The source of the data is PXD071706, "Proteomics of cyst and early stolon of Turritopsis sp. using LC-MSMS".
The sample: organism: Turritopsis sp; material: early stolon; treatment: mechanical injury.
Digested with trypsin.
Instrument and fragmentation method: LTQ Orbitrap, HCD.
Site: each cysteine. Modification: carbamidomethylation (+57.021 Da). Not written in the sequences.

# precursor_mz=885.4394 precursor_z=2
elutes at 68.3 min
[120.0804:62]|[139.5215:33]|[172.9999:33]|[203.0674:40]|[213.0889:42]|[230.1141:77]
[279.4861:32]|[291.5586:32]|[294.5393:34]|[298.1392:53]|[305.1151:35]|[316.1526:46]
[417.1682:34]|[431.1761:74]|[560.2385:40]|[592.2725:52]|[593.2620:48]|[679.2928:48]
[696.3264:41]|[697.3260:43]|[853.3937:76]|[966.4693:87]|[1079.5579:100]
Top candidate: DSIDFILLNFAEMNK (prob. 99%)
Chemical formula: C80H124N18O25S
Precursor error: -3.6 ppm
Cleavages seen: 7 of 14
Measured neutral mass: 1768.864 Da
Order not shown by the fragments: D1-S2, F5-I6, N9-F10, A11-K15
Peak annotations: 120.0804 imm(F), 203.0674 b2, 298.1392 b3-H2O, 316.1526 b3, 431.1761 b4, 560.2385 b5-H2O, 592.2725 y5, 853.3937 y7, 966.4693 y8, 1079.5579 y9